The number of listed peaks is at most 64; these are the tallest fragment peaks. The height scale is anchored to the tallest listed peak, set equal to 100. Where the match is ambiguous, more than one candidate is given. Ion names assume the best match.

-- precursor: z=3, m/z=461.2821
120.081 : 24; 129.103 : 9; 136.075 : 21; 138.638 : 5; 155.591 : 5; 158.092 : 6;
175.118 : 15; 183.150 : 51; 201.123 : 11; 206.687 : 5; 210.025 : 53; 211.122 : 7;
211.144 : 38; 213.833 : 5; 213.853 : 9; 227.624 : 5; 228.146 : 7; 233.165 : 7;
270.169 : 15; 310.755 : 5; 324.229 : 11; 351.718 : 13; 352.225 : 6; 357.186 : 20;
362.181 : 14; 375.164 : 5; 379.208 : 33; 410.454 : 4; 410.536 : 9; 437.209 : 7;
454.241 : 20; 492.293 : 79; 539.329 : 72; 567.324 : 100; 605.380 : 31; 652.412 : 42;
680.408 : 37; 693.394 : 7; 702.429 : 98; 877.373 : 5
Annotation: 175.118 -> y1, 379.208 -> y3, 492.293 -> y4, 605.380 -> y5, 702.429 -> y6, 351.718 -> y6^2+, 228.146 -> b2, 357.186 -> b3, 454.241 -> b4, 227.624 -> b4^2+, 567.324 -> b5, 680.408 -> b6, 158.092 -> y1-NH3, 362.181 -> y3-NH3, 211.122 -> b2-NH3, 437.209 -> b4-NH3, 539.329 -> a5, 652.412 -> a6, 183.150 -> int(PI-CO), 211.144 -> int(PI), 324.229 -> int(PII), 120.081 -> Imm-F
Rank 1: AREPIIPIIFGR (confident)
Mods: none; Error: +0.2 ppm; Share of listed intensity explained: 80%; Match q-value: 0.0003; Protein: VCBS repeat-containing protein (DPMN_006449, A0A9D4RVD8); Position in protein: 181-192; Observed mass: 1380.824 Da

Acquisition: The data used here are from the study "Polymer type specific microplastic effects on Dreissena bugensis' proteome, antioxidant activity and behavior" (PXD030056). Source species: Dreissena rostriformis bugensis. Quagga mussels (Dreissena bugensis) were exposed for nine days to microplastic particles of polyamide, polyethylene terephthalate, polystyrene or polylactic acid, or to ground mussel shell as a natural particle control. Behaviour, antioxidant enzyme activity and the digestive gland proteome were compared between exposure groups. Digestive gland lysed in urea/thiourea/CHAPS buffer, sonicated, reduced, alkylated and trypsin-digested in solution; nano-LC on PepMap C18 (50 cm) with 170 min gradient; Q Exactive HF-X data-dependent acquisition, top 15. Proteins were digested with trypsin. The mass spectrometer used for acquisition was Q Exactive HF-X.